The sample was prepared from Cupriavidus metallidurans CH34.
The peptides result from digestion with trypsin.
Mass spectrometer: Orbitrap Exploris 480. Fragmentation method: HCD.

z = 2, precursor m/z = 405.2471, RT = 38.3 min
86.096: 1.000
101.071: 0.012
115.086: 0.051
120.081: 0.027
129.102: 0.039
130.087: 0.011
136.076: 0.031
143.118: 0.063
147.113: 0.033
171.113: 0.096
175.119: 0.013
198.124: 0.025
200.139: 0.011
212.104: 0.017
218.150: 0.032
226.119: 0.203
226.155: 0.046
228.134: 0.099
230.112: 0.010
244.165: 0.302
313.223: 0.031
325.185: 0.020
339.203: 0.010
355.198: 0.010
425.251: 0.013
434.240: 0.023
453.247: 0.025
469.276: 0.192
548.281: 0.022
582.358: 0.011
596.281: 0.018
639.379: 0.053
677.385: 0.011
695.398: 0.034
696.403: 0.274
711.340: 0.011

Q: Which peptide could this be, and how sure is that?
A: IGGLPQPK [99%]

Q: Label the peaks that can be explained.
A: 147.11 is y1, 244.17 is y2, 469.28 is y4, 582.36 is y5, 639.38 is y6, 696.40 is y7, 171.11 is b2, 228.13 is b3, 129.10 is y1-H2O, 130.09 is y1-NH3, 226.16 is y2-H2O, 355.20 is y3-NH3, 143.12 is a2, 200.14 is a3, 198.12 is PQ-CO internal, 226.12 is PQ internal, 325.19 is GGLP internal, 339.20 is LPQ internal, 86.10 is L/I immonium, 101.07 is Q immonium

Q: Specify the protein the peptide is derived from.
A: DUF192 domain-containing protein (Rmet_2898, Q1LJA5), residues 153 to 160.